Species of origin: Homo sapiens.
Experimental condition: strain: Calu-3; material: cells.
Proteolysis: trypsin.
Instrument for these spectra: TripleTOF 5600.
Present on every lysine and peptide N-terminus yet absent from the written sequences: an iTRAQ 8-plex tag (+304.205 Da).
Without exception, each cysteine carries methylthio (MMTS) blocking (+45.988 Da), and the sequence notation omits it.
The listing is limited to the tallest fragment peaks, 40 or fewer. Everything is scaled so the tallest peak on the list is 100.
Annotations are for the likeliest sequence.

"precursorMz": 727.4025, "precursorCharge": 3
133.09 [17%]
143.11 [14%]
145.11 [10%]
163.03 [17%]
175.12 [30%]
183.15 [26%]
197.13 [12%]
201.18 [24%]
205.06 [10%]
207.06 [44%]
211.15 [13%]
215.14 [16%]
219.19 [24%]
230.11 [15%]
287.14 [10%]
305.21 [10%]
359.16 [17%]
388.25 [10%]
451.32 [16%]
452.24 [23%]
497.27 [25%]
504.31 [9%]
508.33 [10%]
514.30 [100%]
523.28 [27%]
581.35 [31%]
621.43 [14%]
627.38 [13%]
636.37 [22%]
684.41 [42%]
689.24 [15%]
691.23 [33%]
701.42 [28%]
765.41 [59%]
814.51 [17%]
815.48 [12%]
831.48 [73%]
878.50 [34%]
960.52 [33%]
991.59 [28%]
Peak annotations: 175.12: y1 +R | 514.30: y4 +PIE | 627.38: y5 +I | 684.41: y6 +G | 831.48: y7 +F | 960.52: y8 +E | 452.24: b1 +M(+15.99) | 523.28: b2 +A | 636.37: b3 +L | 765.41: b4 +E | 878.50: b5 +L | 991.59: b6 +L | 497.27: y4-NH3 | 701.42: b4-CH4SO | 197.13: int. LT-H2O | 215.14: int. LT | 230.11: int. TQ | 359.16: int. TQE | 305.21: tag ion
Ranking:
#1 M(+15.99)ALELLTQEFGIPIER, probability 0.99
Chemical formula: C91[13C]7H162N23[15N]O29S; Monoisotopic mass: 2179.1865 Da; Intensity explained: 62%; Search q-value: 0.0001; From protein: Alanine--tRNA ligase, cytoplasmic (AARS1, P49588); Residues: 117-132; Organism: Homo sapiens; Precursor neutral mass: 2179.186 Da; Order taken from the database: T7-Q8, P13-E15